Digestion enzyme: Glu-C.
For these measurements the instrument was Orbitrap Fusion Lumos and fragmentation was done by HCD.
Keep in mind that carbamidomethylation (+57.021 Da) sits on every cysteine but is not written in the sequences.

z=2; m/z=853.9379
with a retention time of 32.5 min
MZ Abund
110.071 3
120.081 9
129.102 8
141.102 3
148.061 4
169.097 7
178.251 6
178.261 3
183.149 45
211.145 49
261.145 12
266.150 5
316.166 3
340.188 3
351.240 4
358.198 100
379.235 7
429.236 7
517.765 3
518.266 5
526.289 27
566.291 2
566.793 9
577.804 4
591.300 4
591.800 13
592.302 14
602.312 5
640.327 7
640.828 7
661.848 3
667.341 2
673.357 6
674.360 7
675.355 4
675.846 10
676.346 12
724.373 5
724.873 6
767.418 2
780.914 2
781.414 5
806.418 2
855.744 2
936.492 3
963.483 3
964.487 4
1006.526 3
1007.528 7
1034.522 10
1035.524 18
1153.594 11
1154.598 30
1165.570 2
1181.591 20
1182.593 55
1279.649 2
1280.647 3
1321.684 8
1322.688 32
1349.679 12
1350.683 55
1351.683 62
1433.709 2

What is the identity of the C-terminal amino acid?
It is glutamate (E).

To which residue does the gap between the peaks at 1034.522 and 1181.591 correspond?
The residue matching the gap of 147.069 is phenylalanine (F), residue mass 147.068.

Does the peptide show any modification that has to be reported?
Modifications to report: none.

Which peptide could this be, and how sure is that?
1) FKCRVNSAAFPAPIE | secure

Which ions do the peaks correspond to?
120.081	immonium F
148.061	y1
261.145	y2
266.150	PAP internal
316.166	AFP internal
340.188	y3-H2O
358.198	y3
379.235	PAPI internal
429.236	y4
517.765	b9²⁺
526.289	y5
591.300	b10²⁺
592.302	b4
673.357	y6
963.483	b8
1006.526	a9
1034.522	b9
1153.594	a10
1181.591	b10
1321.684	a12
1349.679	b12